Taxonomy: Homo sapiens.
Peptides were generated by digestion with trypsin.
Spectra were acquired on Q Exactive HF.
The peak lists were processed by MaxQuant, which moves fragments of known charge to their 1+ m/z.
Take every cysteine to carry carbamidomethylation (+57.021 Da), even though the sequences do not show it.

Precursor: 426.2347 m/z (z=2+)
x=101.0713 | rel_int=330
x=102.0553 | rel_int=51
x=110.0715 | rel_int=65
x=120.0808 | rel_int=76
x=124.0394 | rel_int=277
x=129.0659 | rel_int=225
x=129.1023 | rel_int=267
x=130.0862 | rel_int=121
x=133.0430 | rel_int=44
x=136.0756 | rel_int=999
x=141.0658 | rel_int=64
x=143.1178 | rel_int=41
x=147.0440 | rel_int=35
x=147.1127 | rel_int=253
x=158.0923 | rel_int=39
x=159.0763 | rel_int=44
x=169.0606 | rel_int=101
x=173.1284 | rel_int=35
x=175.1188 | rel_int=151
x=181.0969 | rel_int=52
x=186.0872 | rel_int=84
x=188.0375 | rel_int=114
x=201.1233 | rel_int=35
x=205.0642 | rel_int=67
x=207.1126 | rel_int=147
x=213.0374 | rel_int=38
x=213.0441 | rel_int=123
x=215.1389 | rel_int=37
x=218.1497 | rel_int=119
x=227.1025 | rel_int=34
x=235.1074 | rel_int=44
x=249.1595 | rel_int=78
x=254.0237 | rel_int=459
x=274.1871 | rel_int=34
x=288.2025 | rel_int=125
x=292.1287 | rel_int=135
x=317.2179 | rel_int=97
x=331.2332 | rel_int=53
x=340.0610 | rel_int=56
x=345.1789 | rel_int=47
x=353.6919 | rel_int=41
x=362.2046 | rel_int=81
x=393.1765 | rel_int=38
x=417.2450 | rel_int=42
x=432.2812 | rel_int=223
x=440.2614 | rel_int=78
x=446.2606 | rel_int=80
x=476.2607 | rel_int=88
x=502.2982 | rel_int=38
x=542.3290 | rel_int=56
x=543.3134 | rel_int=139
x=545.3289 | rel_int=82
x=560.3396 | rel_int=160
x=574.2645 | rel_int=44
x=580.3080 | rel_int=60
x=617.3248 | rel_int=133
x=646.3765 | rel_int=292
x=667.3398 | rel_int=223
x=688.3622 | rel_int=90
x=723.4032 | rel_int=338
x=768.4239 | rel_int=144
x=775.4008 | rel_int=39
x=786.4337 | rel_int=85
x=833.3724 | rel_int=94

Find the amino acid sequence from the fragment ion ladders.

Precursor m/z 426.2347, charge 2+, neutral mass 850.455 Da.

y ladder from the C-terminus, baseline water + proton = 19.018:
y1 147.1127: +128.0949 = K
y2 218.1497: +71.0370 = A
y3 331.2332: +113.0835 = L/I
y4 432.2812: +101.0480 = T
y5 560.3396: +128.0584 = Q
y6 723.4032: +163.0636 = Y
Spacing between the final y ion and MH+: 128.06 = maybe Q, or A + G; order not shown

b series, read from the N-terminus, starting from a proton (1.007):
b? 129.0659: +128.0586 = maybe Q, or A + G; order not shown
b? 292.1287: +163.0628 = Y

So far the sequence reads [gap 128.0586]YQTLAK, with masses in place of the unread parts. L = Leu or Ile.

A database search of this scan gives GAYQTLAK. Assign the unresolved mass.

- GA: calculated 128.059, observed 128.0586
Whole peptide: calculated 850.455 Da, measured 850.455.

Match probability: 99%
Fragment annotation: 101.0713 (a2), 129.0659 (b2), 129.1023 (y1-H2O), 130.0862 (y1-NH3), 136.0756 (immonium Y), 147.1127 (y1), 201.1233 (y2-NH3), 207.1126 (int(AY-CO)), 215.1389 (int(TL)), 218.1497 (y2), 235.1074 (int(AY)), 292.1287 (b3), 331.2332 (y3), 353.6919 (y6-NH3 2+), 362.2046 (y6 2+), 393.1765 (int(YQT)), 432.2812 (y4), 542.3290 (y5-H2O), 543.3134 (y5-NH3), 560.3396 (y5), 723.4032 (y6)